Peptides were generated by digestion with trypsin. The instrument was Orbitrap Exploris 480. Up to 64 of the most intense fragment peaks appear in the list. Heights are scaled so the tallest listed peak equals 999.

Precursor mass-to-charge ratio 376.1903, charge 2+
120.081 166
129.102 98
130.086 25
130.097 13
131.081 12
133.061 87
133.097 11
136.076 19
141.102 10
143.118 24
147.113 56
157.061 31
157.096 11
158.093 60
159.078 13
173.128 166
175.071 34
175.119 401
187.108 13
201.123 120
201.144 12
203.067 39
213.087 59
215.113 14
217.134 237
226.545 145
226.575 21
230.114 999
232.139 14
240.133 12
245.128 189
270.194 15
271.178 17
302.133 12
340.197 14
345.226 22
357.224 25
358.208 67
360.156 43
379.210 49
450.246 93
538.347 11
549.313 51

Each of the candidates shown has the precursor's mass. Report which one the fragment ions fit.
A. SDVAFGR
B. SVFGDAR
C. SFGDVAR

Option: A; peptide: SDVAFGR. Matched ions (b and y): 7 for A, 2 for B and 2 for C.

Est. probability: 0.98
Marked peaks: {"120.08": "F immonium", "158.09": "y1-NH3", "175.07": "a2", "175.12": "y1", "203.07": "b2", "215.11": "y2-NH3", "232.14": "y2", "302.13": "b3", "379.21": "y3", "450.25": "y4", "549.31": "y5"}